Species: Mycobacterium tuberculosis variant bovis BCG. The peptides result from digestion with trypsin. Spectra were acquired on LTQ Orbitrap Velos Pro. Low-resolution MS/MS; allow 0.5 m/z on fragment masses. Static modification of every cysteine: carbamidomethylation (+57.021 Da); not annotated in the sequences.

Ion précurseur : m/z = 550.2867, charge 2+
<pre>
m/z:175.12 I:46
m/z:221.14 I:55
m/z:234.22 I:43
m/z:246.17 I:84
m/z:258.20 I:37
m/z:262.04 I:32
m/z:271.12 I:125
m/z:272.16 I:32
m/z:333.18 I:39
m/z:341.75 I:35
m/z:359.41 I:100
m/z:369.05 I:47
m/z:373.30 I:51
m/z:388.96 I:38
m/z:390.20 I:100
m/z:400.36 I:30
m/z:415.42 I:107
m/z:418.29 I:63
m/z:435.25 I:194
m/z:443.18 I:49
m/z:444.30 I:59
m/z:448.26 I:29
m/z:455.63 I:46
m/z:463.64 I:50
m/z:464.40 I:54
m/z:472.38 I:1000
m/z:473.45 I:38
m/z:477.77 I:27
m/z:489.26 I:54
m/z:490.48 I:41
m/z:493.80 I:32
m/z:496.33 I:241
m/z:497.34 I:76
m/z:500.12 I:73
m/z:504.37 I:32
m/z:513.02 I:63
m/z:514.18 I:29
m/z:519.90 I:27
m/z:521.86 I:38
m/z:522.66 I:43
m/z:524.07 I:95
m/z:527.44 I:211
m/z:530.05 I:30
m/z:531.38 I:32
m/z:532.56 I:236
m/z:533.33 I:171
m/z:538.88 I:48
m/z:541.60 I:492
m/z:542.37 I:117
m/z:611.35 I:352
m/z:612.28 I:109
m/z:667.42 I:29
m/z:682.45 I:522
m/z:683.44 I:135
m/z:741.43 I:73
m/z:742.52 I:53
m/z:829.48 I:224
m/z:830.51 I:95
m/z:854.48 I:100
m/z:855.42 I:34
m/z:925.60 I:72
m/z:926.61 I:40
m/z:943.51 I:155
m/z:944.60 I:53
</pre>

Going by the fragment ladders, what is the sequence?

Precursor m/z 550.2867 at 2+ works out to 1098.559 Da neutral mass.

y ions, from the C-terminus, starting at water plus a proton (19.018):
y1 175.12: +156.10 = R
y2 246.17: +71.05 = A
y3 359.41: +113.24 = L/I
y4 496.33: +136.92 = H
y5 611.35: +115.02 = D
y6 682.45: +71.10 = A
y7 829.48: +147.03 = F
y8 943.51: +114.03 = N
Subtracting the last y ion from MH+: 156.06 = possibly R, or G + V

From the N-terminus, the b series, with one proton (1.007) as its origin:
b ion 271.12: +270.11 = possibly N + R
b ion 418.29: +147.17 = F
b ion 489.26: +70.97 = A
b ion 741.43: +252.17 = possibly D + H
b ion 854.48: +113.05 = L/I
What remains between the final b ion and the whole peptide (MH+, less water)? 227.08 = possibly A + R, or K/Q + V, or L/I + N

So far the sequence reads <gap 156.06>NFADHLAR, with masses in place of the unread parts. Leu and Ile weigh the same, so both are written L.

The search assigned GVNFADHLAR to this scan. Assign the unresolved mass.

156.06 = GV (calculated 156.090)
Its calculated mass is 1098.557 Da, and the precursor gives 1098.559.

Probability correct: 99%
Peaks accounted for: y1 = 175.12; y2 = 246.17; b3 = 271.12; y6(2+) = 341.75; y3 = 359.41; a4 = 390.20; b4-H2O = 400.36; y7(2+) = 415.42; b4 = 418.29; y8(2+) = 472.38; b5 = 489.26; y4 = 496.33; y4 iso1 = 497.34; y9(2+) = 521.86; precursor-H2O(2+) = 541.60; y5 = 611.35; y5 iso1 = 612.28; y6 = 682.45; y6 iso1 = 683.44; b7 = 741.43; y7 = 829.48; y7 iso1 = 830.51; b8 = 854.48; b8 iso1 = 855.42; y8 = 943.51; y8 iso1 = 944.60